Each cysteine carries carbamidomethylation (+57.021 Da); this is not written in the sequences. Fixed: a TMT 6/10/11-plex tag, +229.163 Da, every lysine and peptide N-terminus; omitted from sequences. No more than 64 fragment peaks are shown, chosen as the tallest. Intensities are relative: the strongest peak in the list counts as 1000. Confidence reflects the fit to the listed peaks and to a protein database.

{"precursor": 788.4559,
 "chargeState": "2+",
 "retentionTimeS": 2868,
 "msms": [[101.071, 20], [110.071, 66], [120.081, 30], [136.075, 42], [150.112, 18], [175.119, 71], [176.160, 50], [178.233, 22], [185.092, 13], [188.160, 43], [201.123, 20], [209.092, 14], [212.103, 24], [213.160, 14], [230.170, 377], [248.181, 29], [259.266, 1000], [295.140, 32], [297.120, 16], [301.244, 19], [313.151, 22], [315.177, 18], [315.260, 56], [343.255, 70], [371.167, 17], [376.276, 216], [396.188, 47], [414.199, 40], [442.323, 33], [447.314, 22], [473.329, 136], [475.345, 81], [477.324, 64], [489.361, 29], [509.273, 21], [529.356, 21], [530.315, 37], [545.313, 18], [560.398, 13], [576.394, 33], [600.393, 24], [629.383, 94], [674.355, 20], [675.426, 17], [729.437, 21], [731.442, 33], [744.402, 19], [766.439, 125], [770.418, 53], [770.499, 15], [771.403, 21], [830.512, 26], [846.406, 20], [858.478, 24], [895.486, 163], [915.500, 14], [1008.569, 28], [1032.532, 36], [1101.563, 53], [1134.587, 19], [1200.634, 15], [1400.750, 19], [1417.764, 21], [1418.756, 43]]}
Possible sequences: {"LVSAEEGADVK": "99%"}
Mods: only the fixed ones; Chemical formula: C63[13C]8H120N14[15N]2O23; Monoisotopic mass: 1574.8921 Da; Mass error: +3.2 ppm; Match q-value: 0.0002; Organism: Bacillus subtilis; Order not shown by the fragments: A8-D9
Ion assignments:
cleaved tag: 230.170
a1: 315.260
b1: 343.255
y1: 376.276
b2: 442.323
y2: 475.345
b3: 529.356
b4: 600.393
b5: 729.437
b6: 858.478
b7: 915.500
b9: 1101.563
y9: 1134.587
b10: 1200.634

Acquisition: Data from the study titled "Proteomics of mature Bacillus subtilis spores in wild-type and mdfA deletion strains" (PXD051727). organism=Bacillus subtilis PY79. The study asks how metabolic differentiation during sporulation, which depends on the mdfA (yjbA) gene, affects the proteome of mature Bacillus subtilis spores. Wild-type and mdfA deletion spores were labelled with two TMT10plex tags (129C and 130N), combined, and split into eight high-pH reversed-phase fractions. Experimental condition: strain: PY79; material: mature spores; extract: high pH reversed-phase peptide fraction; fraction: 2. Cleavage enzyme: trypsin. Measurements were performed with Orbitrap Fusion as the instrument.